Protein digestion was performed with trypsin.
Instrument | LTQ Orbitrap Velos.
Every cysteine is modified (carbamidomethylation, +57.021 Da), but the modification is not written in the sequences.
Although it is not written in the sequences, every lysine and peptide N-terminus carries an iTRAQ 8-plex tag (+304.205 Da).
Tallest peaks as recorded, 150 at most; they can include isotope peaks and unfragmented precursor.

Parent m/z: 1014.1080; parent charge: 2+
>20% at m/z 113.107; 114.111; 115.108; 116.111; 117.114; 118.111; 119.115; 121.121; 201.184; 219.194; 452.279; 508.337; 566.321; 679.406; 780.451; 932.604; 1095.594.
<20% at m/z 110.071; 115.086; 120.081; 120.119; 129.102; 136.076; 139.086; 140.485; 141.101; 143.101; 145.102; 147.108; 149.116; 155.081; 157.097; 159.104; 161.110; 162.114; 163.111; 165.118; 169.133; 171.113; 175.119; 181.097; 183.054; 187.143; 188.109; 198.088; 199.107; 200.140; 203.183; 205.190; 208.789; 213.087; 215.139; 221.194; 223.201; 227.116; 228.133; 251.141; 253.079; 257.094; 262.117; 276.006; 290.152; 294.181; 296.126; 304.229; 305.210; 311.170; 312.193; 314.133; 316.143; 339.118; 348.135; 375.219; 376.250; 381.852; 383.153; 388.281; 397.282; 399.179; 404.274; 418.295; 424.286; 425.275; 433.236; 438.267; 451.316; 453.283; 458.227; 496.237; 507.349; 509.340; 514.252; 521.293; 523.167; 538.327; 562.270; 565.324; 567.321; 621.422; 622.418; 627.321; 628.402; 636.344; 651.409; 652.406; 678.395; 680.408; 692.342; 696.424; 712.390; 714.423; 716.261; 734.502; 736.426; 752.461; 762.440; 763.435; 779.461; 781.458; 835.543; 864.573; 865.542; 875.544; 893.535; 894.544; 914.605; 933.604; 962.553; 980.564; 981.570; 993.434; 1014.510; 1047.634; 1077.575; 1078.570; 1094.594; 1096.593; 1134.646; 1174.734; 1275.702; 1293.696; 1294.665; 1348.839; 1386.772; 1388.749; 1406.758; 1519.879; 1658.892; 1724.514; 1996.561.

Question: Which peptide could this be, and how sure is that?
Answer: FNLTLSDPTLIGK (confidence 0.99)

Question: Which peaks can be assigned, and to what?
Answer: 451.316 y1, 508.337 y2, 621.422 y3, 734.502 y4, 835.543 y5, 932.604 y6, 1047.634 y7, 452.279 b1, 566.321 b2, 679.406 b3, 780.451 b4, 893.535 b5, 980.564 b6, 1095.594 b7, 1293.696 b9, 779.461 y12-18^2, 762.440 b4-18, 962.553 b6-18, 1077.575 b7-18, 1078.570 b7-17, 424.286 a1, 538.327 a2, 651.409 a3, 752.461 a4, 865.542 a5, 171.113 int(IG), 181.097 int(PT-18), 187.143 int(LT-28), 199.107 int(PT), 200.140 int(NL-28), 213.087 int(DP), 215.139 int(LT), 228.133 int(NL), 294.181 int(PTL-18), 312.193 int(PTL), 314.133 int(DPT), 425.275 int(PTLI), 305.210 intact tag, 113.107 reporter, 114.111 reporter, 115.108 reporter, 116.111 reporter, 117.114 reporter, 118.111 reporter, 119.115 reporter, 120.119 reporter, 121.121 reporter, 453.283 b1 iso1, 509.340 y2 iso1, 567.321 b2 iso1, 680.408 b3 iso1, 781.458 b4 iso1, 894.544 b5 iso1, 933.604 y6 iso1, 981.570 b6 iso1, 1096.593 b7 iso1